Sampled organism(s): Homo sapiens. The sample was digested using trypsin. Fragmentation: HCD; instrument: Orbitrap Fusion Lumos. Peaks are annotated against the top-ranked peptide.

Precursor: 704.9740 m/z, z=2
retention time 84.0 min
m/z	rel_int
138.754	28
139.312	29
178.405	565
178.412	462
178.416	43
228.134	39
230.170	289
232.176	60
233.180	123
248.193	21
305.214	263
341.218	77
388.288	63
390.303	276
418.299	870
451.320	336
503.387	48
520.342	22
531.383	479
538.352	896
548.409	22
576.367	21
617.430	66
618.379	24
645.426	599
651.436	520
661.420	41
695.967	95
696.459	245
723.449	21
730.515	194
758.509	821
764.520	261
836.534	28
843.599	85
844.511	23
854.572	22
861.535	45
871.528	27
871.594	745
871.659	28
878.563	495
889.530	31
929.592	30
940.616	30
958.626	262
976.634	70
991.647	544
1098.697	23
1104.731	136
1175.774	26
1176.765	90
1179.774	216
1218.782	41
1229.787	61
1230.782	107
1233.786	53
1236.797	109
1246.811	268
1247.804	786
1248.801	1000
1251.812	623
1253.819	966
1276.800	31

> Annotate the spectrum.
  228.134 internal LN
  305.214 tag ion
  341.218 internal LNL
  390.303 a1
  418.299 b1
  451.320 y1
  503.387 a2
  520.342 y2-H2O
  531.383 b2
  538.352 y2
  617.430 a3
  645.426 b3
  651.436 y3
  695.967 p-H2O^2+
  696.459 p-NH3^2+
  730.515 a4
  758.509 b4
  764.520 y4
  843.599 a5
  854.572 b5-NH3
  861.535 y5-NH3
  871.594 b5
  878.563 y5
  940.616 b6-H2O
  958.626 b6
  991.647 y6

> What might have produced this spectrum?
- (+304.21)-LLNLISK(+304.21): very high, 98%

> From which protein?
Phorbol-12-myristate-13-acetate-induced protein 1 (PMAIP1, Q13794), residues 42 to 48.